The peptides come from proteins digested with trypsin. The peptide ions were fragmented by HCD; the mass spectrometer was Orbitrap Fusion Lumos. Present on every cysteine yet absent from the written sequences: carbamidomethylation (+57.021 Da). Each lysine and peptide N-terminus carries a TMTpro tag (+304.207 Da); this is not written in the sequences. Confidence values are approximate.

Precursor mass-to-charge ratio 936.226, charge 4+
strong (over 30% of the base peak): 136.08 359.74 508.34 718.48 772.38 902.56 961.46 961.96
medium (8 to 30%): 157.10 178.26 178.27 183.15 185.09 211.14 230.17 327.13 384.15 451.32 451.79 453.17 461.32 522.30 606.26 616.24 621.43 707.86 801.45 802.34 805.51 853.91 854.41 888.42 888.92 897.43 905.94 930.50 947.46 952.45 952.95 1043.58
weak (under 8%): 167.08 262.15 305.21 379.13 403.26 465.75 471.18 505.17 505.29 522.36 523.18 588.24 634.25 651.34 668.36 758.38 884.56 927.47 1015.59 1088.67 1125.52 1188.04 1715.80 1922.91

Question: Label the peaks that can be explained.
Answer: 451.32 (y1 +K); 508.34 (y2 +G); 621.43 (y3 +L); 718.48 (y4 +P); 359.74 (y4^2); 805.51 (y5 +S); 403.26 (y5^2); 902.56 (y6 +P); 451.79 (y6^2); 1088.67 (y8 +SV); 461.32 (b1 +R); 801.45 (b4 +PQD); 930.50 (b5 +E); 465.75 (b5^2); 1043.58 (b6 +L); 522.30 (b6^2); 707.86 (b9^2 +PCN); 772.38 (b10^2 +E); 853.91 (b11^2 +Y); 897.43 (b12^2 +S); 961.46 (b13^2 +Q); 884.56 (y6-18); 888.42 (b12-18^2); 888.92 (b12-17^2); 952.45 (b13-18^2); 1188.04 (b19-17^2); 1015.59 (a6); 157.10 (int(PS-28)); 167.08 (int(PS-18)); 183.15 (int(LP-28)); 185.09 (int(PS)); 211.14 (int(LP)); 327.13 (int(PGGD)); 384.15 (int(PGGDG)); 471.18 (int(PGGDGS)); 136.08 (immonium Y); 305.21 (intact tag); 854.41 (b11^2+i); 952.95 (b13-18^2+i); 961.96 (b13^2+i)

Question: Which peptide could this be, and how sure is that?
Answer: RPQDELPCNEYSQPGGDGSYVSVPSPLGK
Confidence: confident